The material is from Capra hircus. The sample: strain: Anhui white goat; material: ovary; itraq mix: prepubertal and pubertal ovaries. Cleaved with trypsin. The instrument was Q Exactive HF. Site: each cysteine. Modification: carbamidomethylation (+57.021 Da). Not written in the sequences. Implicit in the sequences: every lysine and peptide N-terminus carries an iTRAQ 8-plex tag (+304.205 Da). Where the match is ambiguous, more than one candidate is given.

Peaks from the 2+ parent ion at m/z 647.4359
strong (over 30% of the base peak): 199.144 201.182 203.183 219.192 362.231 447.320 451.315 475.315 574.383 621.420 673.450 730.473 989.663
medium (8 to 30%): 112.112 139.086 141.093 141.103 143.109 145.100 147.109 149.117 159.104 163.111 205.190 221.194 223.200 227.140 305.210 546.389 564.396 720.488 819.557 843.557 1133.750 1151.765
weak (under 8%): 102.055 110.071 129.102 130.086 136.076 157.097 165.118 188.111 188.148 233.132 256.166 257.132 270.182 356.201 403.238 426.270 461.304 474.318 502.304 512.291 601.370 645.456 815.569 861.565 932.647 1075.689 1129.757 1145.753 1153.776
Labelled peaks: 362.231 = b1, 475.315 = b2, 574.383 = b3, 451.315 = y1, 199.144 = int. VV, 447.320 = a2, 730.473 = b5, 621.420 = y3, 673.450 = b4, 720.488 = y4, 305.210 = intact tag, 546.389 = a3, 843.557 = b6, 819.557 = y5, 564.396 = y2, 645.456 = a4, 157.097 = int. VG, 129.102 = int. VG-CO, 932.647 = y6, 256.166 = int. VVG, 270.182 = int. VGI
Likeliest peptide: GIVVGIK, probability 99%
PTMs: only the fixed ones
Theoretical neutral mass: 1292.8641 Da
Share of listed intensity explained: 54%
Cleavages seen: 6 of 6
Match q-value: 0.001
Observed mass: 1292.857 Da
Stretches of unproven order: none